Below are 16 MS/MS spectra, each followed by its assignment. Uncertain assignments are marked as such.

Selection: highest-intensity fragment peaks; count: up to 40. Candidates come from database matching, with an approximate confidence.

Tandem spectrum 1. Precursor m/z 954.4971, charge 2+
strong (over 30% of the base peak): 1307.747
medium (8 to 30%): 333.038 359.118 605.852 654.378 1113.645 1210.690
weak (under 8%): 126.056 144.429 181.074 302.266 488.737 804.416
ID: DGADLEPPPIVVATINMR (0.60)
Marked peaks:
359.118: b4
605.852: y11 2+
654.378: y12 2+
1113.645: y10
1210.690: y11
1307.747: y12

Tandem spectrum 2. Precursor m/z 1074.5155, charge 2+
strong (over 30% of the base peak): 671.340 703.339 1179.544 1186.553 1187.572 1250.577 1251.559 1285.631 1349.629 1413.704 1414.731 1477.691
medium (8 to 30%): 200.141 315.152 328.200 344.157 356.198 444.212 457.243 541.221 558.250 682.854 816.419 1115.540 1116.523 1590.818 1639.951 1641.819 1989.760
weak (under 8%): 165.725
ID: DVTGANIQVASEM(+15.99)LPNSTER (0.90)
Theoretical neutral mass: 2147.0165 Da
Marked peaks:
344.157: internal-TGAN
444.212: b5
541.221: b6-NH3
558.250: b6
671.340: b7
703.339: y6
816.419: y7
1115.540: y10-CH4SO
1179.544: y10
1250.577: y11
1349.629: y12
1413.704: y13-CH4SO
1477.691: y13

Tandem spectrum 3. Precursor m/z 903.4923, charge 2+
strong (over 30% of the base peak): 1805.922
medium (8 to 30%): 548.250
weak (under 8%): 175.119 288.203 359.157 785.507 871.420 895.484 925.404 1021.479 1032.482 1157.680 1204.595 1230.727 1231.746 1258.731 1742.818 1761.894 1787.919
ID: RVVLFAVPGAFTPGC(+57.02)SK (0.60)
Marked peaks:
548.250: y5
785.507: b7
1021.479: y10
1157.680: b11
1258.731: b12

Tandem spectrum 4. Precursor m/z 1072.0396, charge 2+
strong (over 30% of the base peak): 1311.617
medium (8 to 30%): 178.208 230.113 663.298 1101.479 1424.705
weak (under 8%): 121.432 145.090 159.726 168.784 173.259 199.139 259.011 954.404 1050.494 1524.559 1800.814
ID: ITQTQFLPLFYQSQGEDK (0.90)
Theoretical neutral mass: 2142.0633 Da
Marked peaks:
230.113: internal-TQ
663.298: y6
954.404: y8
1101.479: y9
1311.617: y11
1424.705: y12

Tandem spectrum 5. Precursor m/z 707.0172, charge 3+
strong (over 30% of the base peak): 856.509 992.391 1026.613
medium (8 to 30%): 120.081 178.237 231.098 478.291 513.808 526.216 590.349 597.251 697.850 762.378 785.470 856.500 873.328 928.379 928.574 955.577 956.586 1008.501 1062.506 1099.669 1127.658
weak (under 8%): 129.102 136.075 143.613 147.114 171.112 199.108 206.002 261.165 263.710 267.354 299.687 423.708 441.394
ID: FASRPLIAVATPPSEDAM(+15.99)ET (0.90)
Theoretical neutral mass: 2118.0303 Da
Marked peaks:
120.081: F immonium
231.098: y2-H2O
478.291: b9 2+
513.808: b10 2+
526.216: internal-PPSED
597.251: internal-PPSEDA
785.470: b7
856.500: b8
955.577: b9
992.391: y9
1026.613: b10
1099.669: a11
1127.658: b11

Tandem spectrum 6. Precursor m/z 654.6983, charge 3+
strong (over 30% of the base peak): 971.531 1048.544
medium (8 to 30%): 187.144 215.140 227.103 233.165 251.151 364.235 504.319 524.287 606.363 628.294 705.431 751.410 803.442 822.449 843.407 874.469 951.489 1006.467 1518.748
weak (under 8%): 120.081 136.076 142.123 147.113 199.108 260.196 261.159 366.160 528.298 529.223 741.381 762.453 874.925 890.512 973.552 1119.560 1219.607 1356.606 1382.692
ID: LHIIEVGQTPAGNQPFLK (0.99)
Theoretical neutral mass: 1961.0734 Da
Marked peaks:
120.081: F immonium
147.113: y1
251.151: b2
260.196: y2
364.235: b3
504.319: y4
606.363: b5
705.431: b6
762.453: b7
803.442: y7
890.512: b8
971.531: y9
973.552: b9-H2O

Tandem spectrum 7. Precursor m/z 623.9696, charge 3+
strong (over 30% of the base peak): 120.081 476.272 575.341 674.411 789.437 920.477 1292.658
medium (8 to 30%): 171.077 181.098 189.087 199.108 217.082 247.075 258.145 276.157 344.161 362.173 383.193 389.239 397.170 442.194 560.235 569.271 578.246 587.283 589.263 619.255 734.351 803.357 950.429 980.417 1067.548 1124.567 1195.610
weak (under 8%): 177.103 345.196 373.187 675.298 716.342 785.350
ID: TDPTYPAGFMDVVSIEK (0.99)
Theoretical neutral mass: 1868.8866 Da
Marked peaks:
120.081: F immonium
181.098: internal-PT-H2O
189.087: a2
199.108: internal-PT
217.082: b2
247.075: internal-MD
258.145: y2-H2O
276.157: y2
344.161: internal-PTY-H2O
362.173: internal-PTY
373.187: internal-PAGF
389.239: y3
397.170: b4-H2O
476.272: y4
560.235: b5-H2O
575.341: y5
578.246: b5
587.283: internal-PTYPAG
619.255: internal-PAGFMD
674.411: y6
675.298: b6
785.350: b8-H2O
789.437: y7
803.357: b8
920.477: y8
950.429: b9
1067.548: y9
1124.567: y10
1195.610: y11
1292.658: y12

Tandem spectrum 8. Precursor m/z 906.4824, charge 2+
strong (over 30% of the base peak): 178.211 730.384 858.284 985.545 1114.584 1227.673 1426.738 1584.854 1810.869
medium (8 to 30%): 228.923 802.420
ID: VQSAAQLEALAAAVGEAGR (0.90)
Theoretical neutral mass: 1810.9537 Da
Marked peaks:
730.384: y8
985.545: y11
1114.584: y12
1227.673: y13
1584.854: y17

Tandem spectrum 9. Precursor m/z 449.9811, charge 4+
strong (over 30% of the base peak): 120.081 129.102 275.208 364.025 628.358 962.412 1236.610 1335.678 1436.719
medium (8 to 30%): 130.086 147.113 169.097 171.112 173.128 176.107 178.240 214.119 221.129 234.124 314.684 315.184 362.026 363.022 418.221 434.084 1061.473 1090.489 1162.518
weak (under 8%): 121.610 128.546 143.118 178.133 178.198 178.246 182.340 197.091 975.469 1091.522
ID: VNFTVDEIRAMMDKK (0.90)
Theoretical neutral mass: 1795.8961 Da
Marked peaks:
120.081: F immonium
129.102: y1-H2O
130.086: y1-NH3
147.113: y1
197.091: b2-NH3
214.119: b2
275.208: y2
1236.610: y10
1335.678: y11
1436.719: y12

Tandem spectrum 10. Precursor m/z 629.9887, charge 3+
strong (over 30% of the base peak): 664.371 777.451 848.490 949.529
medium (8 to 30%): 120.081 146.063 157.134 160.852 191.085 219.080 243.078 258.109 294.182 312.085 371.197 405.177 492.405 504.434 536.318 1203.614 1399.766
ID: MSSTFIGNTTAIQELFK (0.85)
Theoretical neutral mass: 1886.9448 Da
Marked peaks:
120.081: F immonium
191.085: a2
219.080: b2
258.109: internal-QE
294.182: y2
371.197: internal-IQE
536.318: y4
664.371: y5
777.451: y6
848.490: y7
949.529: y8

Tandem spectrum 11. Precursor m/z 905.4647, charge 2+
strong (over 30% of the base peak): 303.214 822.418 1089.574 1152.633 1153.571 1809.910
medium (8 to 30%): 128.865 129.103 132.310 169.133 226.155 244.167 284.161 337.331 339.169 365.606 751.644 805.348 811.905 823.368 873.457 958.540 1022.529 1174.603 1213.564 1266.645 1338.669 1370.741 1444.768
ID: STIGGQIMSLTGM(+15.99)VDKR (0.90)
Theoretical neutral mass: 1808.9125 Da
Marked peaks:
284.161: b3-H2O
303.214: y2
822.418: y7
1022.529: y9
1089.574: b11
1153.571: y10
1266.645: y11
1444.768: y14-CH4SO
1809.910: precursor

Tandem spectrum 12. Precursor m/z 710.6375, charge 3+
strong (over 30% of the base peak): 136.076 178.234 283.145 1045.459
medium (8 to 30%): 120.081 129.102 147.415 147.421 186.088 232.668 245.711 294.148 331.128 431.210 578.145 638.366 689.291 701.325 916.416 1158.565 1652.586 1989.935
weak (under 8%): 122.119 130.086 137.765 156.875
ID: YFDSESNEIENLEEHM(+15.99)K (0.90)
Theoretical neutral mass: 2128.8895 Da
Marked peaks:
120.081: F immonium
129.102: y1-H2O
130.086: y1-NH3
136.076: Y immonium
283.145: a2
294.148: y2
331.128: internal-ESN
431.210: y3
689.291: y5
701.325: y11 2+
916.416: y7
1045.459: y8
1158.565: y9

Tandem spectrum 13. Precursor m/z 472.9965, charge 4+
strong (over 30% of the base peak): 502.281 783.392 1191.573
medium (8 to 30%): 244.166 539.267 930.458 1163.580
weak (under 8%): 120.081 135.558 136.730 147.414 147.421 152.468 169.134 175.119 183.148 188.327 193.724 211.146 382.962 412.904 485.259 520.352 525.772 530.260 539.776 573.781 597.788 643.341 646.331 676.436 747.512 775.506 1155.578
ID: DRFGGLHFFNPVPVMR (0.90)
Theoretical neutral mass: 1887.9566 Da
Marked peaks:
120.081: F immonium
175.119: y1
485.259: y4-NH3
502.281: y4
530.260: b9-H2O 2+
539.267: b9 2+
646.331: b6
783.392: b7
930.458: b8
1163.580: a10
1191.573: b10

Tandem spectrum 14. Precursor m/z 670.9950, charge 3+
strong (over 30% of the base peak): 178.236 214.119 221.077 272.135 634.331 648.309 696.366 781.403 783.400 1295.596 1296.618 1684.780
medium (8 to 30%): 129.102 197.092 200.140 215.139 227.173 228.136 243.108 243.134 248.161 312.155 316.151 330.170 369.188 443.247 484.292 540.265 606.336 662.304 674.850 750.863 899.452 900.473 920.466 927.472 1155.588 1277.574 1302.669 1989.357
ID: VNLGQGFPDYHSPDHVTK (0.90)
Theoretical neutral mass: 2009.9595 Da
Marked peaks:
129.102: y1-H2O
197.092: b2-NH3
200.140: internal-NL-CO
214.119: b2
228.136: internal-NL
243.108: internal-GQG
248.161: y2
484.292: y4
648.309: y11 2+
696.366: y6
783.400: y7
920.466: y8
1277.574: y11-H2O
1295.596: y11
1684.780: y15

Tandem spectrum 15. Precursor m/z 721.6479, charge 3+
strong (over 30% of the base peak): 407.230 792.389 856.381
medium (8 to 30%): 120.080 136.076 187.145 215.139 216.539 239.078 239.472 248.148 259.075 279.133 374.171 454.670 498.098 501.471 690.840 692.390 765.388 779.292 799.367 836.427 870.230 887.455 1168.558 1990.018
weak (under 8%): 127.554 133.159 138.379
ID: EM(+15.99)EEPFEASQIGSSAM(+15.99)PYK (0.60)
Marked peaks:
120.080: F immonium
136.076: Y immonium
259.075: b2-H2O
374.171: internal-EPF
407.230: y3
779.292: b6
792.389: y8-CH4SO
799.367: y7
856.381: y8

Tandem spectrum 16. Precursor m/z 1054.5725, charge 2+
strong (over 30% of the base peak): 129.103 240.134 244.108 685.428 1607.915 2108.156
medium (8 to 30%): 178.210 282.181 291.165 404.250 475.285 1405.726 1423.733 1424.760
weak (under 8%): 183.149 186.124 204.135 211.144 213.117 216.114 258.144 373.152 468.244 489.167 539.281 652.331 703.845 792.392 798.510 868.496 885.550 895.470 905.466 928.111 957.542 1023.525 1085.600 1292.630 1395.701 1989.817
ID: GWEKPSPIQEASIPIALSGK (0.99)
Theoretical neutral mass: 2107.1314 Da
Marked peaks:
129.103: y1-H2O
183.149: internal-PI-CO
186.124: y2-H2O
204.135: y2
211.144: internal-PI
216.114: a2
240.134: internal-EK-H2O
244.108: b2
258.144: internal-EK
282.181: internal-PIA
291.165: y3
373.152: b3
404.250: y4
468.244: internal-PIQE
475.285: y5
539.281: internal-PIQEA
652.331: internal-PSPIQE
685.428: y7
703.845: b13-NH3 2+
798.510: y8
868.496: y17 2+
885.550: y9
895.470: b8
1023.525: b9
1085.600: y11
1292.630: b12-H2O
1405.726: b13-H2O
1423.733: b13
1607.915: y16

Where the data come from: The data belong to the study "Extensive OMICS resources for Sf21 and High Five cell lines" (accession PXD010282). The study's record names Spodoptera frugiperda and Trichoplusia ni. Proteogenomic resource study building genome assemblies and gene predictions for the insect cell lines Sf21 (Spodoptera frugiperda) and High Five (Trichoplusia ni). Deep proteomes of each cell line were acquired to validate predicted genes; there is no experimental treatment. Cleavage enzyme: trypsin. Processing: isotope clusters collapsed and converted to charge 1; other peaks left as measured.